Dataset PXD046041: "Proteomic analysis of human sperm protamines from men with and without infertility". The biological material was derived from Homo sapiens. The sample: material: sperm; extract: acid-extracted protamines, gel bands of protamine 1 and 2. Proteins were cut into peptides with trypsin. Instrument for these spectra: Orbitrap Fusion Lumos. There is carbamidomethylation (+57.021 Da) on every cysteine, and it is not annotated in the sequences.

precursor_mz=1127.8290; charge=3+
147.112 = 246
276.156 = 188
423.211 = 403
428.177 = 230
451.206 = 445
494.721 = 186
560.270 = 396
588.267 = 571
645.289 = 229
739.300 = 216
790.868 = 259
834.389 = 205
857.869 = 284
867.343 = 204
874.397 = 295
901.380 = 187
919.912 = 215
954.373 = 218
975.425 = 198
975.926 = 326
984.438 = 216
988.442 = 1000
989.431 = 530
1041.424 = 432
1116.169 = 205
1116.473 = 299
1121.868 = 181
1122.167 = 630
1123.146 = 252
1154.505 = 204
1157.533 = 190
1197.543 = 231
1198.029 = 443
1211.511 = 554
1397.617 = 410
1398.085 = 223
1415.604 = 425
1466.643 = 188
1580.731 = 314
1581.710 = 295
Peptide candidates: {"GGQAHHGTQNPSQDQGNSPSGKGLSSQCSN(deam)TEK": 0.85, "GGQAHHGTQNPSQDQGNSPSGKGLSSQ(deam)CSNTEK": 0.10}
Modified residues: deamidation on N30
Molecular formula: C132H209N47O56S
Monoisotopic mass: 3380.4672 Da
Precursor error: -0.6 ppm
Explained intensity: 79%
Protein match: Semenogelin-2 (SEMG2, Q02383)
Position in protein: 132-164
Species: Homo sapiens
Measured neutral mass: 3380.465 Da
Order not shown by the fragments: G1-H5, T8-Q9, P11-D14, G16-N17, P19-K22, C28-T31
Peak identities (best match):
y1	147.112
y2	276.156
y6	739.300
y7	867.343
y8	954.373
y9	1041.424
y10	1154.505
y11	1211.511
y15	1580.731
y15²⁺	790.868
y16²⁺	834.389
y18²⁺	919.912
y23²⁺	1197.543
y27²⁺	1397.617
b5	451.206
b6	588.267
b7	645.289
b9	874.397
b10	988.442
b10²⁺	494.721
b14	1415.604
b17²⁺	857.869
b18²⁺	901.380
y14-NH3	1466.643
y19-NH3²⁺	975.425
b20-H2O²⁺	984.438
a5	423.211
a6	560.270
parent-NH3³⁺	1122.167
internal-PSQD	428.177
y19-NH3²⁺ isotope	975.926